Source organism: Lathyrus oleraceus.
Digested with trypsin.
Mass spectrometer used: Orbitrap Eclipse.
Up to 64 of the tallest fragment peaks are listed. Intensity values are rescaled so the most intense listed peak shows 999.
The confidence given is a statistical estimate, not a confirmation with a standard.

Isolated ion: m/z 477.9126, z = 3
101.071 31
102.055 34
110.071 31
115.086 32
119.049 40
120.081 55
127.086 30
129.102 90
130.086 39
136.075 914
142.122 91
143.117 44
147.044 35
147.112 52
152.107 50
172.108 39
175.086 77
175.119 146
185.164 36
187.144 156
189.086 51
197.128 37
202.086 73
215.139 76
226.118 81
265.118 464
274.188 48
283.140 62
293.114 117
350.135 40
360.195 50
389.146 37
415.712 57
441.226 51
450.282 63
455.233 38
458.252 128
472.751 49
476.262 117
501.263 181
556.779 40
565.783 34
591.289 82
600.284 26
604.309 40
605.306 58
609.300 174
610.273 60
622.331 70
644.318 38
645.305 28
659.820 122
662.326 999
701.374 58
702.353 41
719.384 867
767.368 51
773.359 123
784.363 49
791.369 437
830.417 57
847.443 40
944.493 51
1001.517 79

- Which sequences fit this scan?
  #1 LTSEGPQPGDRFK (prob. 0.99)

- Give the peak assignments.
  101.07 imm(Q); 102.06 imm(E); 120.08 imm(F); 129.10 y(1)-18; 130.09 y(1)-17; 147.11 y(1); 187.14 a(2); 197.13 b(2)-18; 215.14 b(2); 283.14 internal-GPQ; 360.20 y(6)^2+; 415.71 y(7)-17^2+; 450.28 y(3); 472.75 y(8)^2+; 501.26 y(9)^2+; 556.78 y(10)-18^2+; 565.78 y(10)^2+; 605.31 y(5)-17; 609.30 y(11)^2+; 622.33 y(5); 659.82 y(12)^2+; 701.37 y(6)-18; 702.35 y(6)-17; 719.38 y(6); 830.42 y(7)-17; 847.44 y(7); 944.49 y(8); 1001.52 y(9)

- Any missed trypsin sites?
  1: after R11.

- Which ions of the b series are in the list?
  b2.

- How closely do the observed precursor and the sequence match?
  Calc. m/z 477.9124, error +0.4 ppm.